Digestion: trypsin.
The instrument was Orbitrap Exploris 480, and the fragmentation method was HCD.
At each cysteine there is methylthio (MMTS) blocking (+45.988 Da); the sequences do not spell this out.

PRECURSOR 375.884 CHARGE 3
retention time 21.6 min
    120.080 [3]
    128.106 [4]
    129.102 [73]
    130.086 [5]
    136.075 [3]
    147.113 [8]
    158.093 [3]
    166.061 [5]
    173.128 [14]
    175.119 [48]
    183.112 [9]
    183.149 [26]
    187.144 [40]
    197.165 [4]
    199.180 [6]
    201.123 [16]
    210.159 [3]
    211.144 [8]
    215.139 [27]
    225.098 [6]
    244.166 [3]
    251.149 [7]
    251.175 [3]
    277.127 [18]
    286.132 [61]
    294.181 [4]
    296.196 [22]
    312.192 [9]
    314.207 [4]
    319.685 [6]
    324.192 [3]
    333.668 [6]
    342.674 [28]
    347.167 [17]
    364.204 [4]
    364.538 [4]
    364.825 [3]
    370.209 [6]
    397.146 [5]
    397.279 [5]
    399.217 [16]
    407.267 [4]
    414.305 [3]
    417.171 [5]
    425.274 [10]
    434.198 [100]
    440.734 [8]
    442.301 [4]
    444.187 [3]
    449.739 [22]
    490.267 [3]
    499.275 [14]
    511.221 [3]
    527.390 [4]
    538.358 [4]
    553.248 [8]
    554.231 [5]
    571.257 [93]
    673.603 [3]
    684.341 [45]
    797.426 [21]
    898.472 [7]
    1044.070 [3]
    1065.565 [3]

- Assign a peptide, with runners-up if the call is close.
  KVTLIHSGDR, probability 0.99

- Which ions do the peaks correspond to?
  y1-17: 158.093
internal VT-28: 173.128
y1: 175.119
internal VT-18: 183.112
internal TL-28: 187.144
internal VT: 201.123
b2-18: 210.159
b2-17: 211.144
internal TL: 215.139
internal HS: 225.098
internal IH: 251.149
y5-18^2+: 277.127
y5^2+: 286.132
internal VTL-18: 296.196
b3-17: 312.192
internal VTL: 314.207
y6-18^2+: 333.668
y6^2+: 342.674
y3: 347.167
precursor-17^3+: 370.209
internal HSGD: 397.146
y7^2+: 399.217
a4: 414.305
y4-17: 417.171
b4-17: 425.274
y4: 434.198
y8-18^2+: 440.734
b4: 442.301
y8^2+: 449.739
y9-18^2+: 490.267
y9^2+: 499.275
b5-17: 538.358
y5-18: 553.248
y5-17: 554.231
y5: 571.257
y6: 684.341
y7: 797.426
y8: 898.472

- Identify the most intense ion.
  The signal at m/z 434.198 corresponds to y4, namely the last 4 residues (SGDR), charge 1+.

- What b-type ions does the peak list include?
  b4.

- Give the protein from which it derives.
  FAD/NAD(P)-binding domain-containing protein (Mp_3g24240, A0AAF6B495), residues 155 to 164; the same sequence is also encoded elsewhere (other genes: 1).

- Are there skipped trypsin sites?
  It contains 1, located after K1.